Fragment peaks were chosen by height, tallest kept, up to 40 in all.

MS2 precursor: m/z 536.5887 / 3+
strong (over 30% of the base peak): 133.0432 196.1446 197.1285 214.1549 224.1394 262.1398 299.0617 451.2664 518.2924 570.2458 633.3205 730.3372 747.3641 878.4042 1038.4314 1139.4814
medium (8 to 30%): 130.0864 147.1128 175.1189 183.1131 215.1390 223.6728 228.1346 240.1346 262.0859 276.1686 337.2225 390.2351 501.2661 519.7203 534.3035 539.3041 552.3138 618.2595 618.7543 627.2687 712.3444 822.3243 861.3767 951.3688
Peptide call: QIINTC[Carbamidomethyl]MNDQKDK (confidence 99%)
Formula: C64H110N20O24S2
Mass error: -0.0 ppm
Share of listed intensity explained: 69%
Cleavages seen: 10 of 12
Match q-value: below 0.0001
Measured neutral mass: 1606.744 Da
Ions assigned:
y1: 147.11
y2: 262.14
y3: 390.24
y4: 518.29
y5: 633.32
y6: 747.36
y7: 878.40
y8: 1038.43
y8++: 519.72
y9: 1139.48
y9++: 570.25
y10++: 627.27
y1-NH3: 130.09
y4-NH3: 501.27
y6-NH3: 730.34
y7-NH3: 861.38
y10-H2O++: 618.26
y10-NH3++: 618.75
b2-H2O: 224.14
b3-H2O: 337.22
b4-H2O: 451.27
b5-H2O: 552.31
b6-H2O: 712.34
a2: 214.15
int. IN: 228.13
int. TC[Carbamidomethyl]: 262.09
C(cam) immonium: 133.04

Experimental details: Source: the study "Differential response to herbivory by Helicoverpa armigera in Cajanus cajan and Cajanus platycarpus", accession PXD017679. Sample species: Cajanus cajan. The sample: material: leaf. Protein digestion was performed with trypsin. What were the spectra measured on? Q Exactive HF.